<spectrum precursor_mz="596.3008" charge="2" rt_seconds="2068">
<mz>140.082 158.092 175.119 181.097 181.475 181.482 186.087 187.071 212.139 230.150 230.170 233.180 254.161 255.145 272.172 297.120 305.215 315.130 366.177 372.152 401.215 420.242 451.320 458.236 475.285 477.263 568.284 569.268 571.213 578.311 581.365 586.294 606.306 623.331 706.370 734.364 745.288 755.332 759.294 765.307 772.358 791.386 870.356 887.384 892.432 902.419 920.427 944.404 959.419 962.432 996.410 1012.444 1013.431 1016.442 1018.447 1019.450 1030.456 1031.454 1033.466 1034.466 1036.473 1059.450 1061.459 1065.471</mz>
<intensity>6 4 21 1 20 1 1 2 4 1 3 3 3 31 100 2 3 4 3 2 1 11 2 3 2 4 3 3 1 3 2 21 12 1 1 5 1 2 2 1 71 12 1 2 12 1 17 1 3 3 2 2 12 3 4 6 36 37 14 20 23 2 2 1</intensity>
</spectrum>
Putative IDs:
#1 (+304.21)-DGEQGEPR (confidence 99%)
Modified residues: a TMTpro tag on the N-terminus
Elemental formula: C42[13C]7H79N13[15N]2O19
Monoisotopic mass: 1190.5852 Da
Precursor mass error: +1.5 ppm
Taxon: Mus musculus
Peak annotations: y1 = 175.12; y2 = 272.17; y3 = 401.22; y4 = 458.24; y5 = 586.29; y7 = 772.36; b1 = 420.24; b2 = 477.26; b3 = 606.31; b4 = 734.36; b5 = 791.39; b6 = 920.43; y1-17 = 158.09; y2-18 = 254.16; y2-17 = 255.15; y5-18 = 568.28; y5-17 = 569.27; y7-17 = 755.33; b6-18 = 902.42; a3 = 578.31; a4 = 706.37; a6 = 892.43; internal-QG = 186.09; internal-GE = 187.07; internal-GEQ-18 = 297.12; internal-GEQ = 315.13; internal-GEQG = 372.15; cleaved tag = 305.22

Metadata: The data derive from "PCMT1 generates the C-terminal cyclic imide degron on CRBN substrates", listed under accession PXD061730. The study's record names Homo sapiens and Mus musculus. Sample conditions: run type: fraction series; material: hippocampus; tmt channels: wild type and Crbn knockout mice (4 each); fraction: 4. Protein digestion was performed with trypsin. Setup: Orbitrap Eclipse, HCD.